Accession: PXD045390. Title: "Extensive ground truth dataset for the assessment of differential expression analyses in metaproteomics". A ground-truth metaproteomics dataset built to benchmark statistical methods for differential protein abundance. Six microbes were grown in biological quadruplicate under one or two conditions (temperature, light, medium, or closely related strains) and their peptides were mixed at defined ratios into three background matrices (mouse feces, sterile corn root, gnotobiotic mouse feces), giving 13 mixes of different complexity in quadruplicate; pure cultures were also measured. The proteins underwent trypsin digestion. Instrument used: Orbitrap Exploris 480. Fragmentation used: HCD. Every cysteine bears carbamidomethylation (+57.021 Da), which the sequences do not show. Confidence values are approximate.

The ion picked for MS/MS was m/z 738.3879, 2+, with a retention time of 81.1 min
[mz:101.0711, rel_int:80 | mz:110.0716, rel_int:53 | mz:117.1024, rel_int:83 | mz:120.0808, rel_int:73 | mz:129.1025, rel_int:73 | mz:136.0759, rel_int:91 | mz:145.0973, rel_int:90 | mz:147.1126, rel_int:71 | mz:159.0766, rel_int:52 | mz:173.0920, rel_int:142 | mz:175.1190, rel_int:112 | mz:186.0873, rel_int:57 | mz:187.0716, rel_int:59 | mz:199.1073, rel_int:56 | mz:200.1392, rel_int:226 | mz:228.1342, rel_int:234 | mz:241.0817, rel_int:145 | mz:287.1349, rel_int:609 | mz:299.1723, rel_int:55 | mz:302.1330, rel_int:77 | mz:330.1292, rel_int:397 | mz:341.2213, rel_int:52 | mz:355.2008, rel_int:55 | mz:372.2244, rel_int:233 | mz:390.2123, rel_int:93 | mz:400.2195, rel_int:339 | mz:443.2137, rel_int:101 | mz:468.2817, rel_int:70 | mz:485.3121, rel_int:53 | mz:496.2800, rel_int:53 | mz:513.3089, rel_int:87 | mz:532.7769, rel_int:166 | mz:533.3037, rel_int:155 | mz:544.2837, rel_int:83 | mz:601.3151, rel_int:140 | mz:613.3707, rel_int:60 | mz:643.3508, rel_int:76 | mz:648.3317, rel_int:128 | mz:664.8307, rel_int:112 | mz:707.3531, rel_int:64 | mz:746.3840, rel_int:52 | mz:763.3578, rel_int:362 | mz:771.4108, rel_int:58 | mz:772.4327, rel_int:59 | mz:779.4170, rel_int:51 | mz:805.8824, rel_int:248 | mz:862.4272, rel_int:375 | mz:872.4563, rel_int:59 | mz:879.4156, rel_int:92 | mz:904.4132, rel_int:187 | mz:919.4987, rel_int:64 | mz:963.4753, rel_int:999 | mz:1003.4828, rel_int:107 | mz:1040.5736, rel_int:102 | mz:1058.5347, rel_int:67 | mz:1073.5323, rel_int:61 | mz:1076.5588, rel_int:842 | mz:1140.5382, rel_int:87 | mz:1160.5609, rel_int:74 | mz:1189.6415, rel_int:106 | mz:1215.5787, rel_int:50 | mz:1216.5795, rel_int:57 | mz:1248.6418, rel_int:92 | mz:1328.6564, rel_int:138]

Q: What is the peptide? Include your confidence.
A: TANILTVDDSASIR, 99%

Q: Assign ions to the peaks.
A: 145.0973 -> a_2, 159.0766 -> int. SA, 173.0920 -> b_2, 175.1190 -> y_1, 186.0873 -> int. AN, 200.1392 -> int. NI-CO, 228.1342 -> int. NI, 287.1349 -> b_3, 299.1723 -> int. ANI, 330.1292 -> int. VDD, 341.2213 -> int. NIL, 372.2244 -> a_4, 400.2195 -> b_4, 485.3121 -> a_5, 496.2800 -> b_5-NH3, 513.3089 -> b_5, 533.3037 -> y_5, 648.3317 -> y_6, 763.3578 -> y_7, 862.4272 -> y_8, 963.4753 -> y_9, 1076.5588 -> y_10, 1189.6415 -> y_11

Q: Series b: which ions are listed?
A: b2, b3, b4 and b5.

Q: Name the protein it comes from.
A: CheY3-response regulator of secondary chemotaxis operon (cheY3, Q1MC06, Rhizobium johnstonii), residues 2 to 15 (other genes whose proteins hold it: 3).

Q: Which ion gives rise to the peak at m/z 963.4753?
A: That peak, m/z 963.4753, is y_9: the last 9 residues (TVDDSASIR), charge 1+.